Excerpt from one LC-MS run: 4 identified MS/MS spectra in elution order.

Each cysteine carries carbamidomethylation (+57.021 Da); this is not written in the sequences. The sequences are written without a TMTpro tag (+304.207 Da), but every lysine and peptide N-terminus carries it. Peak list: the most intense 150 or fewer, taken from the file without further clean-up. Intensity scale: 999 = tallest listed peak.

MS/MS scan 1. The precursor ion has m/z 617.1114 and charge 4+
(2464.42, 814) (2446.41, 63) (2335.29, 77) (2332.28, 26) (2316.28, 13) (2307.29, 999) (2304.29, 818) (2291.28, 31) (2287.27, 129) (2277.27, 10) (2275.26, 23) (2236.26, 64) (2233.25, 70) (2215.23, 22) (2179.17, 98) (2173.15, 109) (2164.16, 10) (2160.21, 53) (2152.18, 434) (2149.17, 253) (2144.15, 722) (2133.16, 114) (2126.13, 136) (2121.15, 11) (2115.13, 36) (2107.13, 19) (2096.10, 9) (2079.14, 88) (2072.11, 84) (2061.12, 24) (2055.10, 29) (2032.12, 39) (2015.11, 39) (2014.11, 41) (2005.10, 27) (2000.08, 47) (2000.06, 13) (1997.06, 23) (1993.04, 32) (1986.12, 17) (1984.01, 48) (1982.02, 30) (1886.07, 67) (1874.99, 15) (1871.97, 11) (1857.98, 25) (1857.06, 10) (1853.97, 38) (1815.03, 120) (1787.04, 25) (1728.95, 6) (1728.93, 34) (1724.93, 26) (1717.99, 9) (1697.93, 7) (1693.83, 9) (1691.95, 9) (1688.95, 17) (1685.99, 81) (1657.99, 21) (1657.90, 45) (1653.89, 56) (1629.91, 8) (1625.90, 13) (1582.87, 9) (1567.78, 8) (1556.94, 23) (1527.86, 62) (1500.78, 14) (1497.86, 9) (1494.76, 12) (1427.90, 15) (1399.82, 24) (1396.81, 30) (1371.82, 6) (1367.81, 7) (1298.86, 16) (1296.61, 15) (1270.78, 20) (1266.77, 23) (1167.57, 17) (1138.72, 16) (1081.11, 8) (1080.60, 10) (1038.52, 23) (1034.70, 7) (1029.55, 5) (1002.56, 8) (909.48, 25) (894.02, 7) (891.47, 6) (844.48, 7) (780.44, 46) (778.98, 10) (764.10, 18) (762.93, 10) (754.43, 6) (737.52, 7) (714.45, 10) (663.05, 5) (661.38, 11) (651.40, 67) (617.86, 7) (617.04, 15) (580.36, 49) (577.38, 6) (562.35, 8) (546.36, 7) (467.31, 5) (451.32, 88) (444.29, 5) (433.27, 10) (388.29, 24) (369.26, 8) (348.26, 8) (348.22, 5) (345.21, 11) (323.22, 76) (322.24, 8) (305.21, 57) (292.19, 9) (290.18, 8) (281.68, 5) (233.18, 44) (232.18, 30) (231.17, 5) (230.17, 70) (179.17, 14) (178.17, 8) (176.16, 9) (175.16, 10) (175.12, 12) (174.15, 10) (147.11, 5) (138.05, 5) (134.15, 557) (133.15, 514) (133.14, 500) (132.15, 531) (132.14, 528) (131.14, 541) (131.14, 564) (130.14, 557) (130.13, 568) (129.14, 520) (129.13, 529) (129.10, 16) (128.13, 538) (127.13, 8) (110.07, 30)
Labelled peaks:
* 127.13 = reporter
* 128.13 = reporter
* 129.13 = reporter
* 129.14 = reporter
* 130.13 = reporter
* 130.14 = reporter
* 131.14 = reporter
* 131.14 = reporter
* 132.14 = reporter
* 132.15 = reporter
* 133.14 = reporter
* 133.15 = reporter
* 134.15 = reporter
* 281.68 = y_2-H2O(2+)
* 305.21 = intact tag
* 369.26 = b_1(2+)
* 451.32 = y_1
* 562.35 = y_2-H2O
* 580.36 = y_2
* 651.40 = y_3
* 714.45 = b_4(2+)
* 737.52 = b_1
* 778.98 = b_5(2+)
* 780.44 = y_4
* 891.47 = y_5-H2O
* 909.48 = y_5
* 1038.52 = y_6
* 1167.57 = y_7
* 1296.61 = y_8
* 1298.86 = b_3
* 1427.90 = b_4
* 1556.94 = b_5
* 1657.99 = a_6
* 1685.99 = b_6
* 1728.93 = y_9
* 1787.04 = a_7
* 1815.03 = b_7
* 1886.07 = b_8
Proposed peptide: KKEEEEEAEK - good, 90%
Molecular formula: C83[13C]28H185N17[15N]8O35
Explained intensity: 52%
Backbone bonds with an ion: 9 of 9
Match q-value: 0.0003
Order taken from the database: none

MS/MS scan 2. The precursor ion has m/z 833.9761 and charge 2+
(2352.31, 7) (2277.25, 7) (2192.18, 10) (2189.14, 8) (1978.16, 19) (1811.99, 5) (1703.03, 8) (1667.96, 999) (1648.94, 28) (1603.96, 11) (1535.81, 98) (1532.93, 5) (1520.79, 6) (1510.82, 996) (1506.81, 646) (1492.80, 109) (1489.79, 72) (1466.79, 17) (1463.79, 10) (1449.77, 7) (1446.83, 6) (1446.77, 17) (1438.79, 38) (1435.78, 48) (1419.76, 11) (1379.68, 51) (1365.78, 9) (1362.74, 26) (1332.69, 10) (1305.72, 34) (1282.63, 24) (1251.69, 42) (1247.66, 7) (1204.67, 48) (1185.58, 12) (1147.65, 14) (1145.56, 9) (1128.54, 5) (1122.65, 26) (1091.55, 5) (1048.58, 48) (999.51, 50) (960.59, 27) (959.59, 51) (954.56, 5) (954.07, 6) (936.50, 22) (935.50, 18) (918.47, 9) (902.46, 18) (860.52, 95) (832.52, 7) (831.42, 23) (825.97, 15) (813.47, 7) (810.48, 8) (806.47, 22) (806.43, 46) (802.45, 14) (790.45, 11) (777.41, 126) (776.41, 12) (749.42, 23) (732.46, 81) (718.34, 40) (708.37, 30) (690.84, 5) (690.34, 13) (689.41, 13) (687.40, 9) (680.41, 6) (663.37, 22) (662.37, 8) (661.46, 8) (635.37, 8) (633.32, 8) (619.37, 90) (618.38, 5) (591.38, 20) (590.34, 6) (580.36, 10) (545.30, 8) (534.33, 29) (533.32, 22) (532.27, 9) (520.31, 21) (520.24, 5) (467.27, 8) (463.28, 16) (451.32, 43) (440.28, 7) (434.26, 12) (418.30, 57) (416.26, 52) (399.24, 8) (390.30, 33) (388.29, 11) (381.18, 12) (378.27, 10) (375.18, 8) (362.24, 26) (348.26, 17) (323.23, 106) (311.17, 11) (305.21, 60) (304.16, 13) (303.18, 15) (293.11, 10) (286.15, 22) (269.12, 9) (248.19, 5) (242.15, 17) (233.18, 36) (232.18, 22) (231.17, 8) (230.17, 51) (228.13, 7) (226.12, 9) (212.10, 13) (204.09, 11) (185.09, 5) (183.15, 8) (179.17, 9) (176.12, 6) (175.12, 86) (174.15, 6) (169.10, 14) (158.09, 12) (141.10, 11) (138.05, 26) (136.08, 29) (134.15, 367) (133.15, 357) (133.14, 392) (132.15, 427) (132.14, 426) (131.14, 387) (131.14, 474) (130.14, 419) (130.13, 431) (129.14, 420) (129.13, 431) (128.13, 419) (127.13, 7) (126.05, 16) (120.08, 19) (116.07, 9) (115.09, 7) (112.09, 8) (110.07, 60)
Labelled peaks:
* 112.09 = immonium R-NH3
* 127.13 = reporter
* 128.13 = reporter
* 129.13 = reporter
* 129.14 = reporter
* 130.13 = reporter
* 130.14 = reporter
* 131.14 = reporter
* 131.14 = reporter
* 132.14 = reporter
* 132.15 = reporter
* 133.14 = reporter
* 133.15 = reporter
* 134.15 = reporter
* 136.08 = immonium Y
* 158.09 = y_1-NH3
* 175.12 = y_1
* 176.12 = y_1+i
* 286.15 = y_2-NH3
* 303.18 = y_2
* 305.21 = intact tag
* 362.24 = b_1
* 399.24 = y_3-NH3
* 416.26 = y_3
* 463.28 = b_2
* 520.31 = b_3
* 545.30 = y_4
* 591.38 = a_4
* 619.37 = b_4
* 708.37 = y_5
* 732.46 = b_5
* 832.52 = a_6
* 860.52 = b_6
* 918.47 = y_7-NH3
* 935.50 = y_7
* 959.59 = b_7
* 960.59 = b_7+i
* 1048.58 = y_8
* 1122.65 = b_8
* 1147.65 = y_9
* 1204.67 = y_10
* 1251.69 = b_9
* 1305.72 = y_11
Proposed peptide: GTGVIQVYEIQR - firm, 99%
Molecular formula: C68[13C]7H124N18[15N]2O22
Explained intensity: 56%
Backbone bonds with an ion: 11 of 11
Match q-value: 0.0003
Order taken from the database: none

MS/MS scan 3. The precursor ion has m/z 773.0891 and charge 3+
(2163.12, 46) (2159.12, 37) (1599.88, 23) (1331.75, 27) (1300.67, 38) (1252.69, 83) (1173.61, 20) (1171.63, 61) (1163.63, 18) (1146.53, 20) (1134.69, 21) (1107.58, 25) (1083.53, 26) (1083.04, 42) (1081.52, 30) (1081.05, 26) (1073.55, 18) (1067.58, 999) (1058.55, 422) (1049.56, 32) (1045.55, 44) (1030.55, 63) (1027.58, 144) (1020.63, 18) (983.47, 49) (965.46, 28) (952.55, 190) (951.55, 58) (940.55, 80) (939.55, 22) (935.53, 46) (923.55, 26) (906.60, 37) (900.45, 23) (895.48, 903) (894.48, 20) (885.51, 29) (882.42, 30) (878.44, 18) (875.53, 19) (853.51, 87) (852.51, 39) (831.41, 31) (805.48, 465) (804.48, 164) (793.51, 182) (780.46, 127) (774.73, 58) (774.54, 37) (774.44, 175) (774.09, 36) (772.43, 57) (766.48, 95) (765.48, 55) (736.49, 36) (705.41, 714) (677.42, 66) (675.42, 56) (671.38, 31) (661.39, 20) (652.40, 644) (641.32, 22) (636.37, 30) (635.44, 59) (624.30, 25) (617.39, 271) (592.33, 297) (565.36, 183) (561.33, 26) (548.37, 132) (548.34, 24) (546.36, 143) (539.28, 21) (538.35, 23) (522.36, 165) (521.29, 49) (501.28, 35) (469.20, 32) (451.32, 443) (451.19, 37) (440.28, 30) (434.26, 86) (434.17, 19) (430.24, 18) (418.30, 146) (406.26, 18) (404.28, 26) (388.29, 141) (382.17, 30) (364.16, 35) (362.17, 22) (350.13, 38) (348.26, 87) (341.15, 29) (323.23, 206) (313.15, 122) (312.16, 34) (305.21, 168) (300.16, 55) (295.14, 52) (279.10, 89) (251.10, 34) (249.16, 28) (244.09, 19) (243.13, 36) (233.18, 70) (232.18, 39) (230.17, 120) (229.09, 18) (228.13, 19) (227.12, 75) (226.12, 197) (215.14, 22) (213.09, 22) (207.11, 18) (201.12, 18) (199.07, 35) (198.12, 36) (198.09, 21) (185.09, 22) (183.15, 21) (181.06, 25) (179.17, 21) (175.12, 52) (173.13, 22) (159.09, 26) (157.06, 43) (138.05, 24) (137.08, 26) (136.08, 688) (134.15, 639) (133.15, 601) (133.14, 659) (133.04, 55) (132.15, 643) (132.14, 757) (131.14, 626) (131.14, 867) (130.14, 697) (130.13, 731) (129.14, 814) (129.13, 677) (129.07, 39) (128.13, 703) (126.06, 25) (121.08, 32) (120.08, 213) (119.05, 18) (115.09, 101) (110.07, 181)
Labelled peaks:
* 120.08 = immonium F
* 121.08 = immonium F+i
* 128.13 = reporter
* 129.13 = reporter
* 129.14 = reporter
* 130.13 = reporter
* 130.14 = reporter
* 131.14 = reporter
* 131.14 = reporter
* 132.14 = reporter
* 132.15 = reporter
* 133.14 = reporter
* 133.15 = reporter
* 134.15 = reporter
* 295.14 = int PQS-H2O
* 305.21 = intact tag
* 313.15 = int PQS
* 341.15 = int DPQ
* 362.17 = int VFD
* 406.26 = a_1
* 434.26 = b_1
* 451.32 = y_1
* 521.29 = b_2
* 548.34 = y_2-NH3
* 565.36 = y_2
* 592.33 = b_3
* 652.40 = y_3
* 677.42 = a_4
* 705.41 = b_4
* 765.48 = y_4
* 804.48 = b_5
* 852.51 = y_5
* 923.55 = a_6
* 939.55 = y_6
* 951.55 = b_6
* 1163.63 = b_8
Proposed peptide: ESALVFDPQSSSISNK - firm, 99%
Molecular formula: C89[13C]14H167N21[15N]4O34
Explained intensity: 56%
Backbone bonds with an ion: 13 of 15
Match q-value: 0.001
Order taken from the database: D7-P8, Q9-S10

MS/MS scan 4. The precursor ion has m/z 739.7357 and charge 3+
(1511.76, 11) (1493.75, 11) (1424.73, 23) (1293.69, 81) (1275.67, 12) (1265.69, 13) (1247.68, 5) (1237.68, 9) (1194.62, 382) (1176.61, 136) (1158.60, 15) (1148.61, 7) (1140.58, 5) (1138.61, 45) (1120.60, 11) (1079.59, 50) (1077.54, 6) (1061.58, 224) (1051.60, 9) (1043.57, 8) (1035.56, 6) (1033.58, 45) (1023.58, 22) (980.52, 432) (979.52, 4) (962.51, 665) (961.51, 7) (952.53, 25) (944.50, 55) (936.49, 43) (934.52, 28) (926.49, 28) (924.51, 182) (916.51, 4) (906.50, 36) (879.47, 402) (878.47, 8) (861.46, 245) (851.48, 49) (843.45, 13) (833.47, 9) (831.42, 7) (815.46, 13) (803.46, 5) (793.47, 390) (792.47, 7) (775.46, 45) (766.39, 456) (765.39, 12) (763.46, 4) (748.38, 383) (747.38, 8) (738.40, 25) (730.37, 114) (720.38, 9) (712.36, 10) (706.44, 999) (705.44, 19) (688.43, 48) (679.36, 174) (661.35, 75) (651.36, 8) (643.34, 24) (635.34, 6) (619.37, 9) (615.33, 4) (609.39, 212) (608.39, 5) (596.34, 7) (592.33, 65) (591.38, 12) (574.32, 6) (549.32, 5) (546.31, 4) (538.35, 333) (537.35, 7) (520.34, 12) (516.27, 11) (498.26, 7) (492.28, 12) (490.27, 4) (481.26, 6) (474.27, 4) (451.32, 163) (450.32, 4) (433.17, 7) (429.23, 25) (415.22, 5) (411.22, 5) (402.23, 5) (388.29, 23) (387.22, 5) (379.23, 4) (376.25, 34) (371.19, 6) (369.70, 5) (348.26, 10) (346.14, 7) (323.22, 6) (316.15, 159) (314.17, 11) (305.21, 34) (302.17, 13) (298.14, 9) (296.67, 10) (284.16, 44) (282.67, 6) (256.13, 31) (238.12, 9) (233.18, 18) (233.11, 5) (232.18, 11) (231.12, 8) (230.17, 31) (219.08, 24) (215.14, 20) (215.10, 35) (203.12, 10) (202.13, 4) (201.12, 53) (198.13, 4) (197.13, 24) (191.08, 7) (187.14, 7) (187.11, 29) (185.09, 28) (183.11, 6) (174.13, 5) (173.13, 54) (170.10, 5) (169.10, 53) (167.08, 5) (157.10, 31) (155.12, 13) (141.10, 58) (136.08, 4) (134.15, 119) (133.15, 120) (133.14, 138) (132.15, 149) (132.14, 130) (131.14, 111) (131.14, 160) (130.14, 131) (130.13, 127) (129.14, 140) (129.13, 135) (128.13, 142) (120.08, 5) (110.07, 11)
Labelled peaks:
* 128.13 = reporter
* 129.13 = reporter
* 129.14 = reporter
* 130.13 = reporter
* 130.14 = reporter
* 131.14 = reporter
* 131.14 = reporter
* 132.14 = reporter
* 132.15 = reporter
* 133.14 = reporter
* 133.15 = reporter
* 134.15 = reporter
* 141.10 = int PA-CO
* 157.10 = int SP-CO
* 167.08 = int SP-H2O
* 169.10 = int PA
* 170.10 = int PA+i
* 173.13 = int SL-CO
* 174.13 = int SL-CO+i
* 183.11 = int SL-H2O
* 185.09 = int SP
* 187.11 = int VD-CO
* 187.14 = int LT-CO
* 191.08 = int MS-CO
* 197.13 = int LT-H2O
* 198.13 = int LT-H2O+i
* 201.12 = int SL
* 202.13 = int SL+i
* 203.12 = int VM-CO
* 215.10 = int VD
* 215.14 = int LT
* 219.08 = int MS
* 231.12 = int VM
* 238.12 = int SPA-H2O
* 256.13 = int SPA
* 284.16 = int SLT-H2O
* 298.14 = int TVD-H2O
* 302.17 = int SLT
* 305.21 = intact tag
* 314.17 = int VDV
* 316.15 = int TVD
* 346.14 = int DVM
* 348.26 = a_1
* 376.25 = b_1
* 415.22 = int TVDV
* 429.23 = int LTVD
* 433.17 = int DVMS
* 451.32 = y_1
* 520.34 = y_2-H2O
* 538.35 = y_2
* 574.32 = b_3-H2O
* 591.38 = y_3-H2O
* 592.33 = b_3
* 609.39 = y_3
* 651.36 = a_4
* 661.35 = b_4-H2O
* 679.36 = b_4
* 688.43 = y_4-H2O
* 706.44 = y_4
* 738.40 = a_5
* 748.38 = b_5-H2O
* 766.39 = b_5
* 775.46 = y_5-H2O
* 793.47 = y_5
* 851.48 = a_6
* 861.46 = b_6-H2O
* 879.47 = b_6
* 906.50 = y_6-H2O
* 924.51 = y_6
* 952.53 = a_7
* 962.51 = b_7-H2O
* 980.52 = b_7
* 1023.58 = y_7
* 1051.60 = a_8
* 1061.58 = b_8-H2O
* 1079.59 = b_8
* 1120.60 = y_8-H2O
* 1138.61 = y_8
* 1176.61 = b_9-H2O
* 1194.62 = b_9
* 1237.68 = y_9
* 1265.69 = a_10
* 1275.67 = b_10-H2O
* 1293.69 = b_10
* 1424.73 = b_11
* 1493.75 = b_12-H2O
* 1511.76 = b_12
Proposed peptide: ADTSSLTVDVMSPASK - firm, 99%
Molecular formula: C82[13C]14H163N19[15N]4O33S
Explained intensity: 92%
Backbone bonds with an ion: 14 of 15
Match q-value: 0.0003
Order taken from the database: D2-T3

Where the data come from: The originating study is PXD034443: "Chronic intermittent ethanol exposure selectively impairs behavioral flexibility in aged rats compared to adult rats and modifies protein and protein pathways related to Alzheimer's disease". organism=Rattus norvegicus. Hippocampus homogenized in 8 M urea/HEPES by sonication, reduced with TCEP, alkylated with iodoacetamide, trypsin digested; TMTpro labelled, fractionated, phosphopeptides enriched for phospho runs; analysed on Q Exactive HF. The sample: material: hippocampus; time: aged (70 weeks old at start); tmt mix: ethanol gavage and water gavage rats; fraction: 2. Protein cleavage by trypsin. The experiment used Q Exactive HF as its mass spectrometer.